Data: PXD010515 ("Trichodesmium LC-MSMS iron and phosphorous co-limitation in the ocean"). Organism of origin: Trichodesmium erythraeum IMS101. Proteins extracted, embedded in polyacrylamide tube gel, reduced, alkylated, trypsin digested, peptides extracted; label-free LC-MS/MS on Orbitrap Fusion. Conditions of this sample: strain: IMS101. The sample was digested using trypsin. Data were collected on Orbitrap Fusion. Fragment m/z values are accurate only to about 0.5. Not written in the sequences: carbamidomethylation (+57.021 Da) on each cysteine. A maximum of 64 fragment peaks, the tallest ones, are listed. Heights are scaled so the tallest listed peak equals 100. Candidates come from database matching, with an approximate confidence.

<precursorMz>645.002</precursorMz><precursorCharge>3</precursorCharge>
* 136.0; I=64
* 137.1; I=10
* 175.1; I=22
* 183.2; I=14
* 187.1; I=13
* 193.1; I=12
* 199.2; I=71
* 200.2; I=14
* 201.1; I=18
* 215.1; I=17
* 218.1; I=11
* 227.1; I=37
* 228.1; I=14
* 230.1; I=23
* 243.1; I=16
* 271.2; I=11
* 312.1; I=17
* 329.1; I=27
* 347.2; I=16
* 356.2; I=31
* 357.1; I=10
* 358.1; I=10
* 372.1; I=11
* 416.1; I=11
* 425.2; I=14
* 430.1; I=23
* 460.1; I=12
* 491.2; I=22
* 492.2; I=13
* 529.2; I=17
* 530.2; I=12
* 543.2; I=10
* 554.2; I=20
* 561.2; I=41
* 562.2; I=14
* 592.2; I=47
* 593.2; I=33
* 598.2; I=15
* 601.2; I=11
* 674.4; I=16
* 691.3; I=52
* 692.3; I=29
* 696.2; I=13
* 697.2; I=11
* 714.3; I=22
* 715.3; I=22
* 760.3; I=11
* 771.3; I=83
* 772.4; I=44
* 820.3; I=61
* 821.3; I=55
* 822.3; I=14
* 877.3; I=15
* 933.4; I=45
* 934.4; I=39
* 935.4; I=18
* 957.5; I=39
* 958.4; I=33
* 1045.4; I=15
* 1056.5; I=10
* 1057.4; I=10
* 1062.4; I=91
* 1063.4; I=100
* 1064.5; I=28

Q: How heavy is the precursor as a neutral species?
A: Neutral mass: 1931.984 Da; formula: (m/z − 1.00728) × 3.

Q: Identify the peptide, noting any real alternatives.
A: TQEAVQGYVGEPLTIEAK
Confidence: 0.99
Competing matches: nothing close

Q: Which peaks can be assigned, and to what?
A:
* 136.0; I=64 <immonium Y>
* 137.1; I=10 <?>
* 175.1; I=22 <?>
* 183.2; I=14 <?>
* 187.1; I=13 <?>
* 193.1; I=12 <?>
* 199.2; I=71 <?>
* 200.2; I=14 <?>
* 201.1; I=18 <y2-NH3>
* 215.1; I=17 <?>
* 218.1; I=11 <y2>
* 227.1; I=37 <?>
* 228.1; I=14 <?>
* 230.1; I=23 <b2>
* 243.1; I=16 <?>
* 271.2; I=11 <?>
* 312.1; I=17 <?>
* 329.1; I=27 <y3-H2O or b6^2>
* 347.2; I=16 <y3>
* 356.2; I=31 <?>
* 357.1; I=10 <?>
* 358.1; I=10 <?>
* 372.1; I=11 <?>
* 416.1; I=11 <?>
* 425.2; I=14 <?>
* 430.1; I=23 <b4>
* 460.1; I=12 <y4>
* 491.2; I=22 <?>
* 492.2; I=13 <?>
* 529.2; I=17 <b5 or y10^2>
* 530.2; I=12 <?>
* 543.2; I=10 <y5-H2O>
* 554.2; I=20 <?>
* 561.2; I=41 <y5>
* 562.2; I=14 <y5+i>
* 592.2; I=47 <?>
* 593.2; I=33 <?>
* 598.2; I=15 <?>
* 601.2; I=11 <?>
* 674.4; I=16 <y6>
* 691.3; I=52 <?>
* 692.3; I=29 <?>
* 696.2; I=13 <b7-H2O>
* 697.2; I=11 <?>
* 714.3; I=22 <b7>
* 715.3; I=22 <?>
* 760.3; I=11 <?>
* 771.3; I=83 <y7>
* 772.4; I=44 <y7+i>
* 820.3; I=61 <?>
* 821.3; I=55 <?>
* 822.3; I=14 <?>
* 877.3; I=15 <b8>
* 933.4; I=45 <?>
* 934.4; I=39 <?>
* 935.4; I=18 <?>
* 957.5; I=39 <y9>
* 958.4; I=33 <?>
* 1045.4; I=15 <?>
* 1056.5; I=10 <y10>
* 1057.4; I=10 <?>
* 1062.4; I=91 <?>
* 1063.4; I=100 <?>
* 1064.5; I=28 <?>

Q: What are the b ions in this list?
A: b2, b4, b7 and b8.

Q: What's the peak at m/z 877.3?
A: The ion b8 accounts for m/z 877.3: the first 8 residues (TQEAVQGY), charge 1+.

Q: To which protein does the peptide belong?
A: Threonine synthase (Tery_4348, Q10WN4), residues 396 to 413.

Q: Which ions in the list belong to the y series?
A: y2, y3, y4, y5, y6, y7, y9 and y10.